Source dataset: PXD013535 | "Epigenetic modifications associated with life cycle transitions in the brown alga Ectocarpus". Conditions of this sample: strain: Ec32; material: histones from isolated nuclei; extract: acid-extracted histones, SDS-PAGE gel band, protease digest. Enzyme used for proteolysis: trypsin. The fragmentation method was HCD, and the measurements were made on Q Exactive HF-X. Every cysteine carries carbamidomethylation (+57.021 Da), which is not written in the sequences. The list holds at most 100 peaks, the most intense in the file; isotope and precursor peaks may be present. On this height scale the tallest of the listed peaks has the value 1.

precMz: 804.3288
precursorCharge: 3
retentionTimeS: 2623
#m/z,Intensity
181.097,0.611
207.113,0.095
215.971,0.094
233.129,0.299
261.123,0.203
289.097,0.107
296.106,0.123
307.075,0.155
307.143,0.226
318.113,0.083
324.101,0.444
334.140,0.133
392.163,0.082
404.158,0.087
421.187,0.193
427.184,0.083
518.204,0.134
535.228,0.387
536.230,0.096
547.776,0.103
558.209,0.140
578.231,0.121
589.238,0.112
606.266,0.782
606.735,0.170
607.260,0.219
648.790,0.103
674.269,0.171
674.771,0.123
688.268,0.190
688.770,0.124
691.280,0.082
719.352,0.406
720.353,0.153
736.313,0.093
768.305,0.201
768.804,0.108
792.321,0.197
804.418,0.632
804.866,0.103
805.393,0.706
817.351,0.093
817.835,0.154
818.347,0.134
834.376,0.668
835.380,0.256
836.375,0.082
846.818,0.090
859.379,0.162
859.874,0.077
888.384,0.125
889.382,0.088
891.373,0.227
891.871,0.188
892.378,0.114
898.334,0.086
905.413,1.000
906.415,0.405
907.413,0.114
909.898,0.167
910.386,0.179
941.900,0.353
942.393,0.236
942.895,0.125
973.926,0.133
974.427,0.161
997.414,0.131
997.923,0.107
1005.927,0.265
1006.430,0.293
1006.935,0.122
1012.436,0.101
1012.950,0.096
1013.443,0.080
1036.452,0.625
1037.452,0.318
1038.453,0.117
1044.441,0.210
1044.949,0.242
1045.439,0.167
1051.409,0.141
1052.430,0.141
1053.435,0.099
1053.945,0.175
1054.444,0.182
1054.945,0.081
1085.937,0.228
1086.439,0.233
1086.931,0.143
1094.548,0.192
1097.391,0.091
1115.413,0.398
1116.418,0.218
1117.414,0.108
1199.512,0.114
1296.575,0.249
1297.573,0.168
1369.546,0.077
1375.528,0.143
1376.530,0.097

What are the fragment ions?
internal PY-CO at 233.129; internal PY at 261.123; a(2) at 296.106; y(2) at 307.143; internal MAD at 318.113; b(2) at 324.101; internal PYM at 392.163; y(3)-NH3 at 404.158; y(3) at 421.187; y(4)-NH3 at 518.204; y(4) at 535.228; y(4) isotope at 536.230; b(9)²⁺ at 558.209; internal PYMAD at 578.231; y(5)-NH3 at 589.238; y(5) at 606.266; b(10)²⁺ at 606.735; y(11)²⁺ at 648.790; b(11)²⁺ at 688.268; b(11)²⁺ isotope at 688.770; y(6) at 719.352; y(6) isotope at 720.353; y(7)-NH3 at 817.351; y(7) at 834.376; y(7) isotope at 835.380; b(14)²⁺ at 846.818; y(8)-NH3 at 888.384; y(8)-NH3 isotope at 889.382; y(8) at 905.413; y(8) isotope at 906.415; y(8) 2nd isotope at 907.413; y(9) at 1036.452; y(9) isotope at 1037.452; y(9) 2nd isotope at 1038.453; y(18)²⁺ at 1044.441; y(18)²⁺ isotope at 1044.949; b(9)-CH4SO at 1051.409; b(9)-H2O at 1097.391; b(9) at 1115.413; b(9) isotope at 1116.418; b(9) 2nd isotope at 1117.414; y(10) at 1199.512; y(11) at 1296.575; y(11) isotope at 1297.573; b(11) at 1375.528; b(11) isotope at 1376.530

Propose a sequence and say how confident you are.
YCTNM[Oxidation]EKGDPYMADIANNCK (confident)

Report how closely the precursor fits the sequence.
By calculation the m/z is 804.3305, which means an error of -2.2 ppm.